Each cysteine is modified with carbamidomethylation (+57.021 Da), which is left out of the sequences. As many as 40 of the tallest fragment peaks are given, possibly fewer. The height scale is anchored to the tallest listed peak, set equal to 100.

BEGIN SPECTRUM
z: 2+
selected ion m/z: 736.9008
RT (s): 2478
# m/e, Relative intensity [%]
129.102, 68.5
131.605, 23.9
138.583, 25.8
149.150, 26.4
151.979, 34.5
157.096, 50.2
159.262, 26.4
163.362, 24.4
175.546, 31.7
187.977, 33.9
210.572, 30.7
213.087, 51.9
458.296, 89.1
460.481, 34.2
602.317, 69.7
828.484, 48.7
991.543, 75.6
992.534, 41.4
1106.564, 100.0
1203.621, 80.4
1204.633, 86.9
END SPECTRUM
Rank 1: GVLPDYELQPTIK, secure
Theoretical neutral mass: 1471.7922 Da | Matched intensity: 68% | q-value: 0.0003 | Source protein: Peptidase S41 (Fjoh_3843, A5FD68) | Location: 564-576
Assignments: {"1106.564": "y9", "458.296": "y4", "1204.633": "y10 isotope", "1203.621": "y10", "991.543": "y8", "602.317": "y10++", "129.102": "a2", "213.087": "int(PD)", "157.096": "b2", "828.484": "y7"}

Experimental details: The sample under study is from Flavobacterium johnsoniae UW101. Recorded for this sample: strain: UW101; extract: SDS-PAGE gel bands, trypsin digest. Digested with trypsin. Acquisition instrument: Orbitrap Fusion Lumos.